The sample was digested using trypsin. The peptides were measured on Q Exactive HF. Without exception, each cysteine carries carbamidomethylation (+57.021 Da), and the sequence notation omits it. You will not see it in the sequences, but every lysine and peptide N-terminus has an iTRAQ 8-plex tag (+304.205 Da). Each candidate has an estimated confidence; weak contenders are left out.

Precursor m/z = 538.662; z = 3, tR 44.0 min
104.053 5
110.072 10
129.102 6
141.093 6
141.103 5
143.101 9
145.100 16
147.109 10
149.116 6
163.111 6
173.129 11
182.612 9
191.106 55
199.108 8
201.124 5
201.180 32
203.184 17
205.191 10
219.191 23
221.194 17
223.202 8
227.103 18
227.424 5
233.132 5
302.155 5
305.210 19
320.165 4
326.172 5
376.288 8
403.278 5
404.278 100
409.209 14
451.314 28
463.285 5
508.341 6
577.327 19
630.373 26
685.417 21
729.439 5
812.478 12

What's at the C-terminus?
Lysine, i.e. K.

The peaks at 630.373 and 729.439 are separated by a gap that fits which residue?
gap=99.066; residue=valine (V); residue mass=99.068

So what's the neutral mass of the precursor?
1612.964 Da, which is the difference m/z − 1.00728 multiplied by 3.

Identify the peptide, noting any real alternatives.
VPEVTVFSK, 99%

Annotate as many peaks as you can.
305.210 = intact tag, 376.288 = a1, 404.278 = b1, 451.314 = y1, 630.373 = b3, 685.417 = y3, 729.439 = b4, 812.478 = b5-H2O

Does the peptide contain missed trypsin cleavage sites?
None.

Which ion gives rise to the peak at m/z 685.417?
m/z 685.417 represents y3, namely the last 3 residues (FSK), charge 1+.

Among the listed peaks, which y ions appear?
y1 and y3.

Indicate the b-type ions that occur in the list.
b1, b3 and b4.